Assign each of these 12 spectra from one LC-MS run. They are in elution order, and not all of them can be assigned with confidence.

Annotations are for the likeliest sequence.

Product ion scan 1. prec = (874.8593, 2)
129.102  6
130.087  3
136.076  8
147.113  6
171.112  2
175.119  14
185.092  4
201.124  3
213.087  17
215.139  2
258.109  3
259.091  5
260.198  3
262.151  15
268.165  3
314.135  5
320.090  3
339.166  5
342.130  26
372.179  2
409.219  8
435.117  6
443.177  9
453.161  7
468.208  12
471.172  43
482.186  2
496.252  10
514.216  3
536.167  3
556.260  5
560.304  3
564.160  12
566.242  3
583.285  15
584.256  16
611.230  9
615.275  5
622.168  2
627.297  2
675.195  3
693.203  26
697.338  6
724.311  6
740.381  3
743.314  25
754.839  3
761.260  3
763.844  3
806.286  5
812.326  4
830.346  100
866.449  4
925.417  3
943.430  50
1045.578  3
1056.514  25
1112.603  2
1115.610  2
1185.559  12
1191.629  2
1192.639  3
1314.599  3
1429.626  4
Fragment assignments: 175.119 = y_1, 262.151 = y_2, 409.219 = y_3, 496.252 = y_4, 583.285 = y_5, 743.314 = y_6, 830.346 = y_7, 943.430 = y_8, 1056.514 = y_9, 1185.559 = y_10, 1314.599 = y_11, 1429.626 = y_12, 763.844 = y_13 2+, 320.090 = b_3, 435.117 = b_4, 564.160 = b_5, 693.203 = b_6, 806.286 = b_7, 925.417 = y_8-H2O, 754.839 = y_13-H2O 2+, 675.195 = b_6-H2O, 536.167 = a_5, 185.092 = internal PD-CO, 201.124 = internal LS, 213.087 = internal PD, 259.091 = internal EE, 342.130 = internal PDE, 372.179 = internal EEL, 471.172 = internal PDEE, 584.256 = internal PDEEL, 697.338 = internal PDEELL
Top hit: C[+47.9847]APDEELLSC[+57.0215]SSFSR
Est. probability: 0.85

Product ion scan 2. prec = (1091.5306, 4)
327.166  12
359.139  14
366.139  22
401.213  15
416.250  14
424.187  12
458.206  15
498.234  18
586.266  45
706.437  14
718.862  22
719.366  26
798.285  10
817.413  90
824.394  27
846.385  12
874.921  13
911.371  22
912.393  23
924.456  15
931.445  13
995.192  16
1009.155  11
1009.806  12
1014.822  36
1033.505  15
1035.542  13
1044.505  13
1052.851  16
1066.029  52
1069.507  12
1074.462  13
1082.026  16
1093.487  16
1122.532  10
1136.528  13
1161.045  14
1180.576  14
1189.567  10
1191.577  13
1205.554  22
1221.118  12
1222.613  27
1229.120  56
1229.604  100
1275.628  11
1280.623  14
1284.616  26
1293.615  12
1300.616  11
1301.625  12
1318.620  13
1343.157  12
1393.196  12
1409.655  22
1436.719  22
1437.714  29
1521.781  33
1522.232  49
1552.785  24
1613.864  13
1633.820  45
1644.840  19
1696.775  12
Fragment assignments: 401.213 = y_3, 1222.613 = y_11, 1633.820 = y_15, 817.413 = y_15 2+, 874.921 = y_16 2+, 924.456 = y_17 2+, 1066.029 = y_19 2+, 1180.576 = y_21 2+, 1229.120 = y_22 2+, 1293.615 = y_23 2+, 1343.157 = y_24 2+, 1522.232 = y_27 2+, 1052.851 = y_28 3+, 1205.554 = b_10, 1318.620 = b_11, 1284.616 = y_23-H2O 2+, 798.285 = b_7-H2O, 911.371 = b_8-H2O, 1074.462 = b_9-H2O, 1300.616 = b_11-H2O, 327.166 = internal PTQ, 359.139 = internal PC[+57.0215]T, 458.206 = internal PC[+57.0215]TV, 498.234 = internal PWVD, 1301.625 = b_11-H2O isotope
Top hit: DYSGEYTIYLIPC[+57.0215]TVQ[+0.9840]PTQPWVDPGEKPLAC[+57.0215]TAHAPER with an M+2 precursor
Est. probability: 0.50
Other candidates: DYSGEYTIYLIPC[+57.0215]TVQPTQ[+0.9840]PWVDPGEKPLAC[+57.0215]TAHAPER with an M+2 precursor (0.25); DYSGEYTIYLIPC[+57.0215]TVQPTQPWVDPGEKPLAC[+57.0215]TAHAPER with an M+3 precursor (0.10)
A deamidated peptide is hard to tell from a heavier isotope of the unmodified one.

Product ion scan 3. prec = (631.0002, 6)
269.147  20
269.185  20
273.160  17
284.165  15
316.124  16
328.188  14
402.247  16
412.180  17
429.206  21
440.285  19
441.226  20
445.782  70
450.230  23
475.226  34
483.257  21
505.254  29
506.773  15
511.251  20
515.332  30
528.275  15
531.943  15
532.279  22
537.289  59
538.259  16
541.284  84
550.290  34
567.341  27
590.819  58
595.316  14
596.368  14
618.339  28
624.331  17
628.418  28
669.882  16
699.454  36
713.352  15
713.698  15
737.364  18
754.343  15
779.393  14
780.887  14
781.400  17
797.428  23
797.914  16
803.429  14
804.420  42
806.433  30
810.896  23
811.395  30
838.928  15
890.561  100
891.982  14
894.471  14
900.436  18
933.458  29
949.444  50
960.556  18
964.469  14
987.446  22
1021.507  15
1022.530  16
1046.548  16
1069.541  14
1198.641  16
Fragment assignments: 537.289 = y_4, 269.147 = y_4 2+, 737.364 = y_6, 949.444 = y_8, 475.226 = y_8 2+, 964.469 = y_18 2+, 1069.541 = y_20 2+, 713.352 = y_20 3+, 779.393 = y_22 3+, 538.259 = b_4, 450.230 = b_7 2+, 506.773 = b_8 2+, 550.290 = b_9 2+, 1198.641 = b_10, 441.226 = b_7-H2O 2+, 541.284 = b_9-H2O 2+, 590.819 = b_10-H2O 2+
Top hit: M[+15.9949]RPHIFTLSVPFPTPLEAEIAHGSLAPDAEPHQR with an M+3 precursor
Est. probability: 0.90

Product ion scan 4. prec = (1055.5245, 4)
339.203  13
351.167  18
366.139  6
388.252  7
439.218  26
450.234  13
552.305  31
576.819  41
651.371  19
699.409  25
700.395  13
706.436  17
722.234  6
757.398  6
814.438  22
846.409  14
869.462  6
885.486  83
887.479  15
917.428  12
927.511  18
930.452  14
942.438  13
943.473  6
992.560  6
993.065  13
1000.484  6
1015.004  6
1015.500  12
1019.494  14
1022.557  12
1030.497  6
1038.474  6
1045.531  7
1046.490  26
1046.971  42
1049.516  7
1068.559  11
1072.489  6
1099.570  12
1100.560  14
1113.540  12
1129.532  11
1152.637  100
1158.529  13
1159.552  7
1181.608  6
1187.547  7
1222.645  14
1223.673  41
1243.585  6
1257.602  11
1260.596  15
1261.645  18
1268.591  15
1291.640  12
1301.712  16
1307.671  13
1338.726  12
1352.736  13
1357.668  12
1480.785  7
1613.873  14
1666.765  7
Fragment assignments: 439.218 = y_3, 552.305 = y_4, 651.371 = y_5, 814.438 = y_6, 927.511 = y_7, 1152.637 = y_9, 576.819 = y_9 2+, 1223.673 = y_10, 1480.785 = y_12, 1666.765 = y_31 2+, 699.409 = b_6, 885.486 = b_7, 1291.640 = y_23-H2O 2+, 943.473 = b_18-NH3 2+, 339.203 = internal PQL
Top hit: KETVQLWPGPSGYSSLATLEGSM[+15.9949]DGEEQAPQLYVLYEK with an M+2 precursor
Est. probability: 0.85

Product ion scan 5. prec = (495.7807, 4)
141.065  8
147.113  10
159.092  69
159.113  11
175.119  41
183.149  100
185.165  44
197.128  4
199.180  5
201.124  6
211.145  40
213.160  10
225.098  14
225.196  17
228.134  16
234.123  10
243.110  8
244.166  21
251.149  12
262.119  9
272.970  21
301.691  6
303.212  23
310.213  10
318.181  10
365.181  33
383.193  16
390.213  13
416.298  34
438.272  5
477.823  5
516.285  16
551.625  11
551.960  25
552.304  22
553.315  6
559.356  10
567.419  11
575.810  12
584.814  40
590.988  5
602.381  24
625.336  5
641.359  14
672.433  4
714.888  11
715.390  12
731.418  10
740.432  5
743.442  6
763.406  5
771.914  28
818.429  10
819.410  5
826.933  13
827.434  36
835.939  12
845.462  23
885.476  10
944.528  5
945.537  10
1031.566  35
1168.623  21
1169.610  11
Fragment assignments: 175.119 = y_1, 303.212 = y_2, 416.298 = y_3, 602.381 = y_4, 301.691 = y_4 2+, 731.418 = y_5, 845.462 = y_6, 944.528 = y_7, 1031.566 = y_8, 516.285 = y_8 2+, 1168.623 = y_9, 584.814 = y_9 2+, 390.213 = y_9 3+, 641.359 = y_10 2+, 714.888 = y_11 2+, 771.914 = y_12 2+, 835.939 = y_13 2+, 885.476 = y_14 2+, 211.145 = b_2, 310.213 = b_3, 438.272 = b_4, 625.336 = b_11 2+, 575.810 = y_9-H2O 2+, 763.406 = y_12-NH3 2+, 826.933 = y_13-H2O 2+, 827.434 = y_13-NH3 2+, 183.149 = a_2, 185.165 = internal LV-CO, 213.160 = internal LV, 225.098 = internal HS, 228.134 = internal VQ, 234.123 = internal NF-CO, 243.110 = internal QN, 251.149 = internal LH, 262.119 = internal NF, 159.092 = imm. W, 715.390 = y_11 2+ isotope
Top hit: PLVQNFLHSVNEWLKR
Est. probability: 0.99

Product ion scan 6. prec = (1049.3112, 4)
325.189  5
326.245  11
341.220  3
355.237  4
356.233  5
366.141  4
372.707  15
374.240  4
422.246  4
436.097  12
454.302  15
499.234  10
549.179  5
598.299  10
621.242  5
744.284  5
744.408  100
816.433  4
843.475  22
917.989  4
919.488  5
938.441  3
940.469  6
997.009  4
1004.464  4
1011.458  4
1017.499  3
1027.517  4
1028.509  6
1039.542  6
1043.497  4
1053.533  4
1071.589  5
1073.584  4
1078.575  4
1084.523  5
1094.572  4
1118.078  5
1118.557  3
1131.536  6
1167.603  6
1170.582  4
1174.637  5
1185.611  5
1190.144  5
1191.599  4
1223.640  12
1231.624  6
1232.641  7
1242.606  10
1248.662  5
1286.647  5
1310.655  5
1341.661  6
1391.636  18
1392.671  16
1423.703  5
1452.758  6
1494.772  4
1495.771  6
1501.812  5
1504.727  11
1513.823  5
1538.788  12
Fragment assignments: 374.240 = y_3, 744.408 = y_6, 372.707 = y_6 2+, 843.475 = y_7, 422.246 = y_7 2+, 1071.589 = y_9, 1231.624 = y_10, 1391.636 = y_11, 1504.727 = y_12, 326.245 = b_3, 454.302 = b_4, 1538.788 = b_13, 1039.542 = b_18 2+, 1167.603 = b_20 2+, 1170.582 = y_19-NH3 2+, 1094.572 = b_19-H2O 2+, 325.189 = internal PQV, 341.220 = internal QVL, 355.237 = internal LLQ, 436.097 = internal C[+57.0215]C[+57.0215]D, 499.234 = internal PC[+57.0215]LQ, 549.179 = internal LC[+57.0215]C[+57.0215]D, 598.299 = internal PQVLC[+57.0215]
Top hit: VLLQPQVLC[+57.0215]DKDQ[+0.9840]PSILEQQILQLC[+57.0215]C[+57.0215]DIVPC[+57.0215]LQVK with an M+2 precursor
Est. probability: 0.45
Other candidates: VLLQPQVLC[+57.0215]DKDQPSILEQQILQLC[+57.0215]C[+57.0215]DIVPC[+57.0215]LQVK with an M+3 precursor (0.20); VLLQPQ[+0.9840]VLC[+57.0215]DKDQPSILEQQILQLC[+57.0215]C[+57.0215]DIVPC[+57.0215]LQVK with an M+2 precursor (0.15)
A deamidated peptide is hard to tell from a heavier isotope of the unmodified one.

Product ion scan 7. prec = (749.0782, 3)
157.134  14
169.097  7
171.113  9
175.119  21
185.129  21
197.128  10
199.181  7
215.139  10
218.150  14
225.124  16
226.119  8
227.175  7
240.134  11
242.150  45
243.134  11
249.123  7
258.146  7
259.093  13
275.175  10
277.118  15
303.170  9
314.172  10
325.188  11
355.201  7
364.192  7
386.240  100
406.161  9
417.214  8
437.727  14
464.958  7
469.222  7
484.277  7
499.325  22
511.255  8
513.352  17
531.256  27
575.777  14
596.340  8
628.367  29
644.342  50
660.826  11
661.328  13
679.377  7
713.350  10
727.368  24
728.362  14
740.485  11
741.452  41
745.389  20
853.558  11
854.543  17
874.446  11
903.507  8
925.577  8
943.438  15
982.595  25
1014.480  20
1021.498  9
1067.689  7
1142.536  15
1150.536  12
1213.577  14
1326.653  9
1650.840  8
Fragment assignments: 218.150 = y_2, 386.240 = y_4, 499.325 = y_5, 628.367 = y_6, 741.452 = y_7, 854.543 = y_8, 925.577 = y_9, 982.595 = y_10, 303.170 = b_2, 417.214 = b_3, 531.256 = b_4, 644.342 = b_5, 745.389 = b_6, 1021.498 = b_8, 1150.536 = b_9, 728.362 = b_6-NH3, 874.446 = b_7-H2O, 275.175 = a_2, 157.134 = internal AL-CO, 169.097 = internal PA, 171.113 = internal LG, 185.129 = internal AL, 197.128 = internal IT-H2O, 199.181 = internal LL-CO, 215.139 = internal IT, 225.124 = internal EL-H2O, 227.175 = internal LL, 240.134 = internal PAA, 242.150 = internal LGA, 243.134 = internal EL, 249.123 = internal TF, 259.093 = internal EE, 277.118 = internal FE, 406.161 = internal FEE
Top hit: [+26.0157]-LYNNITFEELGALLEIPAAK
Est. probability: 0.85

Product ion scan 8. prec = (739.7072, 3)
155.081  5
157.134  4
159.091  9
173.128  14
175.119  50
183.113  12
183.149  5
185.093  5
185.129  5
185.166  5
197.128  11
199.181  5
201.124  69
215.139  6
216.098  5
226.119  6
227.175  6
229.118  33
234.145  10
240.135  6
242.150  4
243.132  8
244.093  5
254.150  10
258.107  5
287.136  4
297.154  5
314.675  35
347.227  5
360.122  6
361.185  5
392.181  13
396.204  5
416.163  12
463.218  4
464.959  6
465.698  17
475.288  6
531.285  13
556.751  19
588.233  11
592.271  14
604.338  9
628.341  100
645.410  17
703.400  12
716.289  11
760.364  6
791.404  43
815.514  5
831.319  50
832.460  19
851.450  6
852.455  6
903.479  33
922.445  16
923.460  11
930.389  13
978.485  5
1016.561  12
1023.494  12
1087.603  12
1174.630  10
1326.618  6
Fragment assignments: 234.145 = y_2, 347.227 = y_3, 475.288 = y_4, 604.338 = y_5, 703.400 = y_6, 903.479 = y_8, 1016.561 = y_9, 1087.603 = y_10, 1174.630 = y_11, 360.122 = b_3, 588.233 = b_5, 716.289 = b_6, 831.319 = b_7, 930.389 = b_8, 978.485 = y_18-NH3 2+
Top hit: [+26.0157]-AM[+15.9949]DLDQDVLSALAEVEQLSK
Est. probability: 0.85

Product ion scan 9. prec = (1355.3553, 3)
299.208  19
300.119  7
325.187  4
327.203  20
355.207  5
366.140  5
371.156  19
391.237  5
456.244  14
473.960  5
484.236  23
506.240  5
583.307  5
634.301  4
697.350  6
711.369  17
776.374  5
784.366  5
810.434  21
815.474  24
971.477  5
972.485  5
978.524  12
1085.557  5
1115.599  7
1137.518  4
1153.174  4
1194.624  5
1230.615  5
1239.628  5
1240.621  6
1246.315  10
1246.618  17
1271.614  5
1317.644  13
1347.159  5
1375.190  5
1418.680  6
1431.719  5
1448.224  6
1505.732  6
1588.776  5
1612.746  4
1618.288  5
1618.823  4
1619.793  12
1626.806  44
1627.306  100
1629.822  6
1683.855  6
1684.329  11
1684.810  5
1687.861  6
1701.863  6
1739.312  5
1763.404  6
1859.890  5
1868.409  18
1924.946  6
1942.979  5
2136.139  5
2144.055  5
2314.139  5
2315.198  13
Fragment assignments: 391.237 = y_3, 815.474 = y_7, 978.524 = y_8, 1115.599 = y_9, 1230.615 = y_10, 1317.644 = y_11, 1629.822 = y_14, 2144.055 = y_19, 2314.139 = y_21, 1626.806 = y_29 2+, 1868.409 = y_34 2+, 327.203 = b_4, 697.350 = b_8, 810.434 = b_9, 1683.855 = y_15-NH3, 1924.946 = y_17-NH3, 1618.288 = y_29-NH3 2+, 1859.890 = y_34-NH3 2+, 299.208 = a_4, 300.119 = internal PDS, 371.156 = internal PDSA, 484.236 = internal PDSAL, 506.240 = internal PFNF, 634.301 = internal PFNFQ, 1627.306 = y_29 2+ isotope
Top hit: GAVVPDSALPFNFQAAYGLSDQLAQAISDHYPVEVMLK with an M+2 precursor
Est. probability: 0.85

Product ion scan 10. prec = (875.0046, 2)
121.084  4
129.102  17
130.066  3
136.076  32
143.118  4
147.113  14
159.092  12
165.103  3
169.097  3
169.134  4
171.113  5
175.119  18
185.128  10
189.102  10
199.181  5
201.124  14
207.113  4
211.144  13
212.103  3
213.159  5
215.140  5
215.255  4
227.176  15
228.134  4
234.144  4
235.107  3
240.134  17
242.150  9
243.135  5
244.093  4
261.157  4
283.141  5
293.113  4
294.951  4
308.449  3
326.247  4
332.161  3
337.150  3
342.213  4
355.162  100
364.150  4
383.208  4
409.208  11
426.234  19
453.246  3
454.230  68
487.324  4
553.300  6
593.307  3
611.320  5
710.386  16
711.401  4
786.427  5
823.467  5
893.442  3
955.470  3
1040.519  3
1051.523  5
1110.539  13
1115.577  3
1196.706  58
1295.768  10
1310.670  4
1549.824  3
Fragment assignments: 147.113 = y_1, 261.157 = y_2, 487.324 = y_4, 1196.706 = y_10, 1295.768 = y_11, 240.134 = b_2, 355.162 = b_3, 454.230 = b_4, 553.300 = b_5, 129.102 = y_1-H2O, 337.150 = b_3-H2O, 426.234 = a_4, 199.181 = internal IL-CO, 213.159 = internal VL, 227.176 = internal IL, 228.134 = internal LN, 383.208 = internal VPW, 611.320 = internal PWVLD, 710.386 = internal PWVLDV, 159.092 = imm. W
Top hit: [+26.0157]-VNDVVPWVLDVILNK
Est. probability: 0.90

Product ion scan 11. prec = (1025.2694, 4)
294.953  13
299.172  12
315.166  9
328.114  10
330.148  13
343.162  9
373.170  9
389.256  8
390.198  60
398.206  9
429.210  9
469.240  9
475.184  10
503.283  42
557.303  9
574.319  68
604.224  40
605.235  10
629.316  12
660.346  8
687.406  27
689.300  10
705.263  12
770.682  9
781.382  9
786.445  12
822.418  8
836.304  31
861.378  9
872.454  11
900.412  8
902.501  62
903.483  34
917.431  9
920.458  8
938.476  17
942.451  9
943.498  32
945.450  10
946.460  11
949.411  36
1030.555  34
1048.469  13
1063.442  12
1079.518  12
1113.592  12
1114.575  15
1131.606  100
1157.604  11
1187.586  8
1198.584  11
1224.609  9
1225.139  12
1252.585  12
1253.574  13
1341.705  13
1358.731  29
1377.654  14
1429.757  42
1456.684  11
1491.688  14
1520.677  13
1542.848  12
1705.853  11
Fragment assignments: 390.198 = y_3, 503.283 = y_4, 574.319 = y_5, 687.406 = y_6, 902.501 = y_8, 1030.555 = y_9, 1131.606 = y_10, 1358.731 = y_12, 1429.757 = y_13, 1542.848 = y_14, 1705.853 = y_30 2+, 917.431 = b_8, 1048.469 = b_9, 373.170 = y_3-NH3, 557.303 = y_5-NH3, 1113.592 = y_10-H2O, 1114.575 = y_10-NH3, 1341.705 = y_12-NH3, 299.172 = internal LAN, 315.166 = internal LNS, 328.114 = internal PDD, 343.162 = internal IND, 429.210 = internal LNSN, 475.184 = internal PDDF, 604.224 = internal PDDFE
Top hit: IVPDDFETMLNSNINDLLM[+15.9949]VTYLANLTQSQIALNEK with an M+1 precursor
Est. probability: 0.35
Other candidates: IVPDDFETMLN[+0.9840]SNINDLLM[+15.9949]VTYLANLTQSQIALNEK (0.20); IVPDDFETMLNSN[+0.9840]INDLLM[+15.9949]VTYLANLTQSQIALNEK (0.15); IVPDDFETMLNSNIN[+0.9840]DLLM[+15.9949]VTYLANLTQSQIALNEK (0.15)
A deamidated peptide is hard to tell from a heavier isotope of the unmodified one.

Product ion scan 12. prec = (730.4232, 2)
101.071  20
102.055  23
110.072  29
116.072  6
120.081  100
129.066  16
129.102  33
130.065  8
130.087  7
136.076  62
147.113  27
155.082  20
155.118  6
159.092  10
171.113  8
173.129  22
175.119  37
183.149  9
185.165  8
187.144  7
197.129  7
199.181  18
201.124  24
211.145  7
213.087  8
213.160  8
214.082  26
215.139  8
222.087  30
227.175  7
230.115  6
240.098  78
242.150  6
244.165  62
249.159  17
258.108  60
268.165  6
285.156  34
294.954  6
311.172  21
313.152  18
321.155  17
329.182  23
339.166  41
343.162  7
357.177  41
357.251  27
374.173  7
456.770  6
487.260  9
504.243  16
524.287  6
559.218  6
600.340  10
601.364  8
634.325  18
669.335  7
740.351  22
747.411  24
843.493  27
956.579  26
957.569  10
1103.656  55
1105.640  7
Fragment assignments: 147.113 = y_1, 244.165 = y_2, 357.251 = y_3, 601.364 = y_5, 843.493 = y_7, 956.579 = y_8, 1103.656 = y_9, 258.108 = b_2, 357.177 = b_3, 504.243 = b_4, 129.102 = y_1-H2O, 130.087 = y_1-NH3, 240.098 = b_2-H2O, 339.166 = b_3-H2O, 129.066 = a_1, 230.115 = a_2, 329.182 = a_3, 173.129 = internal TV-CO, 183.149 = internal LP-CO, 199.181 = internal LI-CO, 201.124 = internal TV, 211.145 = internal LP, 227.175 = internal LI, 374.173 = internal IEM, 487.260 = internal LIEM, 102.055 = imm. E, 120.081 = imm. F
Top hit: [+42.0106]-NTVFLIEMLLPK
Est. probability: 0.85

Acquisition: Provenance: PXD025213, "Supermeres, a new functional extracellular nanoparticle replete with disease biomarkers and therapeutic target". Material from Homo sapiens was analysed. Proteolysis: trypsin. Spectra were acquired by HCD fragmentation; the instrument was Q Exactive Plus.